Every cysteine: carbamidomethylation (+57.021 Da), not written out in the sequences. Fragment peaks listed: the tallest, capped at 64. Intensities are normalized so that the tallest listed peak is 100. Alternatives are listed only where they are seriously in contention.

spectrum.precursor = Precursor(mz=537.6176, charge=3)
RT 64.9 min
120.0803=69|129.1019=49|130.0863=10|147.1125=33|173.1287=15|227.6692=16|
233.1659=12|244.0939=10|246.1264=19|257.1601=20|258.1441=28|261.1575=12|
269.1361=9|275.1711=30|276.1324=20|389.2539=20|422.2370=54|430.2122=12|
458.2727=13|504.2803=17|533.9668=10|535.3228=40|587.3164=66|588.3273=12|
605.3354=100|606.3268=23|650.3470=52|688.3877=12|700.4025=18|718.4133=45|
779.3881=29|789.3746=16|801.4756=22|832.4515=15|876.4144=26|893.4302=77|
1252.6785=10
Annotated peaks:
m/z 147.1125: y1 +K
m/z 275.1711: y2 +Q
m/z 422.2370: y3 +F
m/z 535.3228: y4 +L
m/z 650.3470: y5 +D
m/z 779.3881: y6 +E
m/z 893.4302: y7 +N
m/z 389.2539: b3 +KLF
m/z 504.2803: b4 +D
m/z 605.3354: b5 +T
m/z 718.4133: b6 +L
m/z 832.4515: b7 +N
m/z 129.1019: y1-H2O
m/z 130.0863: y1-NH3
m/z 257.1601: y2-H2O
m/z 258.1441: y2-NH3
m/z 876.4144: y7-NH3
m/z 587.3164: b5-H2O
m/z 700.4025: b6-H2O
m/z 233.1659: internal-LF-CO
m/z 244.0939: internal-NE
m/z 261.1575: internal-LF
m/z 276.1324: internal-FQ
m/z 120.0803: immonium F
Best match: KLFDTLNEDLFQK, firm, 99%
Modified residues: none
Molecular formula: C74H115N17O23
Precursor mass error: -2.6 ppm
Explained intensity: 82%
Backbone bonds with an ion: 10 of 12
Organism: Homo sapiens
Precursor neutral mass: 1609.831 Da
Residues whose order the peaks leave open: K1-F3

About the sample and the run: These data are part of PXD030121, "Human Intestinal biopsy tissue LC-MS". Sample from Homo sapiens. Conditions of this sample: material: colon biopsy tissue; clinical group: severe ulcerative colitis; treatment: none (no infliximab history). enzyme=trypsin. MS instrument: Orbitrap Exploris 480 | fragmentation: HCD.